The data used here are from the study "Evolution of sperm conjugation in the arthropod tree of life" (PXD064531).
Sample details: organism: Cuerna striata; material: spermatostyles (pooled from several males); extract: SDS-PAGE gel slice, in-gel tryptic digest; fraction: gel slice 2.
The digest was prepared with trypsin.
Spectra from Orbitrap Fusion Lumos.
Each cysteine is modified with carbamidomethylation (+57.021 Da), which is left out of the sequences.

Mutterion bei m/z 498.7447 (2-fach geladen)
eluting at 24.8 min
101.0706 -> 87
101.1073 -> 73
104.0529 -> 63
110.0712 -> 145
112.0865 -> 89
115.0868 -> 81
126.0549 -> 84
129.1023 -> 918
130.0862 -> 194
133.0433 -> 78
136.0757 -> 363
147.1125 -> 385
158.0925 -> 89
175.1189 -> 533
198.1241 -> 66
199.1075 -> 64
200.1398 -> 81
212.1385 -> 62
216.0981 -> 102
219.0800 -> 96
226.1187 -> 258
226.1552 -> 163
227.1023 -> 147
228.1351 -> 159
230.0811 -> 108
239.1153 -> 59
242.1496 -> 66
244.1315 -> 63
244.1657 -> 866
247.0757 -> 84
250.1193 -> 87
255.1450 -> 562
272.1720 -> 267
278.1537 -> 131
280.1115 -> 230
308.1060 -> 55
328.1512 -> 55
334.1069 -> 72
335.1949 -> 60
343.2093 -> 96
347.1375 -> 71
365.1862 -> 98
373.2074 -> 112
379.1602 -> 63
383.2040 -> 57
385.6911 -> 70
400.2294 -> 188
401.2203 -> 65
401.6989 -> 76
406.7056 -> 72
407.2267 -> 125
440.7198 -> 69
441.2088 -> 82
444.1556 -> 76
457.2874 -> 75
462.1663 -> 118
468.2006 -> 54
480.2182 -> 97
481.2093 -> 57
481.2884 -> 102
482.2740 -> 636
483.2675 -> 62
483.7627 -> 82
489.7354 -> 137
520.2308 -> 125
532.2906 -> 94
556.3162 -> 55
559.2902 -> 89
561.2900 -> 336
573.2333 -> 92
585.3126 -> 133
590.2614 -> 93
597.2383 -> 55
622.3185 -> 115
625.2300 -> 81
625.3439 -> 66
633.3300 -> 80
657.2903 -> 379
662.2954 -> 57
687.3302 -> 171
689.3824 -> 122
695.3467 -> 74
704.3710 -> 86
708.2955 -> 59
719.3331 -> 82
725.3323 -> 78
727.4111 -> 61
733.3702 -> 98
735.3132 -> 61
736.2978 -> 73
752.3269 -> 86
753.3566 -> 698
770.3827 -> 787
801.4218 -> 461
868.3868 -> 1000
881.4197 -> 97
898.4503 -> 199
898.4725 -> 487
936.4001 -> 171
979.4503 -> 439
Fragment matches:
y1	147.11
y2	244.17
y3	407.23
y5	622.32
y6	753.36
y7	868.39
b2	244.13
b5	590.26
y1-H2O	129.10
y1-NH3	130.09
y2-H2O	226.16
b2-H2O	226.12
b2-NH3	227.10
b5-NH3	573.23
b6-H2O	735.31
b6-NH3	736.30
a1	101.11
p-H2O²⁺	489.74
int(DMS)	334.11
int(MSQ)	347.14
int(SQY)	379.16
int(DMSQ)	462.17
imm Q	101.07
imm M	104.05
imm Y	136.08
Proposed sequence: KDMSQYPK, probability 0.99
Formula: C43H69N11O14S | Precursor error: +0.2 ppm | Explained intensity: 37% | Cleavages seen: 6 of 7 | Precursor neutral mass: 995.475 Da | Residues whose order the peaks leave open: S4-Q5